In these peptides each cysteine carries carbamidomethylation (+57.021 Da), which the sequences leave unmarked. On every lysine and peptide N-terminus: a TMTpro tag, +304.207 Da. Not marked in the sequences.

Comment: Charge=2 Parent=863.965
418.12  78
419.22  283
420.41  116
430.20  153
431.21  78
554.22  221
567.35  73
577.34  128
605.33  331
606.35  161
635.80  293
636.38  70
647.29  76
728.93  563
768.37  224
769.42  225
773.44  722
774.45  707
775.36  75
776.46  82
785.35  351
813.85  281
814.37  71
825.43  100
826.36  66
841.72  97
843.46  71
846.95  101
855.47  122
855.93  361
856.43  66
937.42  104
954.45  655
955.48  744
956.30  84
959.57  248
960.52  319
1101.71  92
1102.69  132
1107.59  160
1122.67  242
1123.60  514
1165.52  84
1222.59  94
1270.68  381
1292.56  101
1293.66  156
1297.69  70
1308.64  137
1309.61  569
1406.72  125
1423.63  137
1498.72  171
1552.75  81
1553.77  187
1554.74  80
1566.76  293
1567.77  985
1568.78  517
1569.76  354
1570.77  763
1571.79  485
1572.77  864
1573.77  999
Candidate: NWYGEPLGALFR (prob. 99%)
Mods: only the fixed ones
Chemical formula: C76[13C]7H120N18[15N]2O20
Calculated monoisotopic mass: 1725.9163 Da
Explained intensity: 23%
Backbone bonds with an ion: 7 of 11
Measured neutral mass: 1725.915 Da
Marked peaks: 773.44 (y7); 959.57 (y9); 1122.67 (y10); 1308.64 (y11); 419.22 (b1); 605.33 (b2); 768.37 (b3); 825.43 (b4); 954.45 (b5); 1292.56 (b9); 1552.75 (b11); 418.12 (y3-NH3); 937.42 (b5-NH3); 577.34 (a2); 855.93 (prec-NH3²⁺); 606.35 (b2+i); 826.36 (b4+i)

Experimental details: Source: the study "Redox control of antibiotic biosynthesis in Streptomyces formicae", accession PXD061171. Organism: Streptomyces formicae. Sample details: material: whole-cell biomass; medium: SFM agar; time: 5 days growth. Digest: trypsin. The peptide ions were fragmented by CID; the mass spectrometer was Orbitrap Eclipse. Expect fragment mass errors of up to 0.5 m/z.